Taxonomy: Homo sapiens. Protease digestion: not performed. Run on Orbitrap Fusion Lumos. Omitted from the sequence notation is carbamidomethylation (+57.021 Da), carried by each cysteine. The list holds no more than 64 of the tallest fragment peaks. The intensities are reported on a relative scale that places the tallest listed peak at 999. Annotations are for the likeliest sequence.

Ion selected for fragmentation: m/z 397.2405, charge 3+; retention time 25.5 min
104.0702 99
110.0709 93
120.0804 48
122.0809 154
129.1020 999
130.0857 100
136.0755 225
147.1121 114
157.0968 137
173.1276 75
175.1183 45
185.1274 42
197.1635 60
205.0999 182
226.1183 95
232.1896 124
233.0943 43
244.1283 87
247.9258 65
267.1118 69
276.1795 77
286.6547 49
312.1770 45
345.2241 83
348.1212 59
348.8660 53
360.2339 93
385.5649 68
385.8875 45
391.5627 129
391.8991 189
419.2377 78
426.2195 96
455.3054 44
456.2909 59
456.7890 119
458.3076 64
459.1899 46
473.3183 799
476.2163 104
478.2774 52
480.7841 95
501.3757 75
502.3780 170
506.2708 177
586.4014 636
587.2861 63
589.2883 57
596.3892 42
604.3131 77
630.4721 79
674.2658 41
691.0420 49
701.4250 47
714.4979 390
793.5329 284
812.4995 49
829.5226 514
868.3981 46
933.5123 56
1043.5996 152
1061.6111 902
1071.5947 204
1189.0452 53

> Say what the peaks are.
147.11 y1+ +K, 360.23 y3+ +RG, 473.32 y4+ +I, 586.40 y5+ +I, 714.50 y6+ +K, 829.52 y7+ +D, 480.78 y8++ +M, 1061.61 y9+ +T, 476.22 b4+, 604.31 b5+ +K, 1043.60 b9+, 129.10 y1-H2O+, 130.09 y1-NH3+, 455.31 y4-H2O+, 456.29 y4-NH3+, 812.50 y7-NH3+, 459.19 b4-NH3+, 587.29 b5-NH3+, 391.56 prec-NH3+++, 205.10 internal-TM-CO, 233.09 internal-TM, 244.13 internal-DK, 348.12 internal-TMD

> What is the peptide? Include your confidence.
KTMDKIIRGK
Match probability: 99%

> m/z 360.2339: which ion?
m/z 360.2339 is y3+: the last 3 residues (RGK), charge 1+.